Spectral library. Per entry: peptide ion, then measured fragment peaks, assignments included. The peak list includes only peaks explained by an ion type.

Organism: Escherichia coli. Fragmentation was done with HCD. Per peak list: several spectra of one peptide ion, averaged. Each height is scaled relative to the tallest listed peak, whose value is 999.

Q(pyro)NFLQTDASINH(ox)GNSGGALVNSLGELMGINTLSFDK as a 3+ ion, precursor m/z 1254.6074
262.138 | 150 [y2]
345.156 | 146 [a3]
373.149 | 392 [b3]
409.207 | 114 [y3]
458.238 | 181 [a4]
486.233 | 272 [b4]
496.240 | 423 [y4]
503.264 | 199 [int NFLQ]
609.319 | 175 [y5]
614.296 | 137 [b5]
710.368 | 100 [y6]
715.341 | 168 [b6]
807.376 | 101 [y7-NH3]
824.416 | 523 [y7]
830.372 | 161 [b7]
919.453 | 121 [y17^2]
937.492 | 162 [y8]
994.519 | 904 [y9]
1125.562 | 576 [y10]
1238.628 | 406 [y11]
1239.649 | 394 [y11 iso1]
1240.633 | 190 [y11 iso2]
1248.629 | 154 [parent-H2O^3]
1265.604 | 115 [y25-NH3^2]
1310.611 | 198 [b26-NH3^2]
1367.673 | 134 [y12]
1368.660 | 214 [y12 iso1]
1424.704 | 999 [y13]
1537.760 | 266 [y14]
1538.782 | 253 [y14 iso1]
1624.796 | 252 [y15]
1721.816 | 154 [y16-NH3]
1738.875 | 477 [y16]
Match confidence: probable
Other contenders: Q(pyro)NFLQTDASINHGNSGGALVNSLGELM(ox)GINTLSFDK (outside chance)

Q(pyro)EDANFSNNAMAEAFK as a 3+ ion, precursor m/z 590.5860
129.103 | 441 [y1-H2O]
130.087 | 171 [y1-NH3]
147.113 | 361 [y1]
183.114 | 118 [y3^2]
213.088 | 254 [a2]
241.083 | 554 [b2]
272.125 | 239 [int AEA]
294.183 | 393 [y2]
301.115 | 158 [int DAN]
332.128 | 161 [int MAE]
338.100 | 161 [b3-H2O]
356.110 | 884 [b3]
365.220 | 427 [y3]
399.152 | 154 [a4]
427.148 | 304 [b4]
476.255 | 123 [y4-H2O]
494.263 | 281 [y4]
541.190 | 180 [b5]
565.300 | 942 [y5]
688.259 | 414 [b6]
696.341 | 999 [y6]
767.377 | 291 [y7]
881.418 | 128 [y8]
995.459 | 100 [y9]
1065.469 | 115 [y10-NH3]
1082.497 | 142 [y10]
Match confidence: secure

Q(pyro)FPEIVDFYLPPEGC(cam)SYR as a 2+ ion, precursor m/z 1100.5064
175.120 | 43 [y1]
227.103 | 200 [int PE]
340.188 | 131 [int PEI]
356.161 | 71 [b3]
439.257 | 27 [int PEIV]
485.206 | 263 [b4]
554.283 | 229 [int PEIVD]
570.293 | 133 [a5]
598.289 | 353 [b5]
642.268 | 82 [y5]
697.358 | 176 [b6]
812.388 | 94 [b7]
868.366 | 33 [y7]
948.390 | 48 [y8-NH3]
959.457 | 20 [b8]
965.418 | 999 [y8]
1078.498 | 118 [y9]
1241.563 | 72 [y10]
1388.623 | 35 [y11]
1503.662 | 69 [y12]
1602.724 | 35 [y13]
Match confidence: secure